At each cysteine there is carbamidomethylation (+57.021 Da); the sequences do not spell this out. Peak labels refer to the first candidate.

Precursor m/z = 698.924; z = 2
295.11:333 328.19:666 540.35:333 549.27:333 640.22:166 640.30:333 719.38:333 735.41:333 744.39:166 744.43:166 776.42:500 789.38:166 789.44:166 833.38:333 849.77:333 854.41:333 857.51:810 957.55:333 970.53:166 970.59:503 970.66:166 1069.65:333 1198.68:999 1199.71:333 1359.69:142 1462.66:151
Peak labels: y8+ 857.51 | y9+ 970.59 | y10+ 1069.65 | y11+ 1198.68 | b3+ 328.19 | b5+ 540.35
Sequences that fit:
* VVEVLGDIINVVK, fairly confident, 90%
Modifications: none
Monoisotopic mass: 1395.8337 Da
Residues the ladder does not order: G6-K13

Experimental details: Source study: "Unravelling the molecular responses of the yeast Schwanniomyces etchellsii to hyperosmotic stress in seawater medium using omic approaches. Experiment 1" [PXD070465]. Digested with trypsin. Instrument for these spectra: TripleTOF 6600+.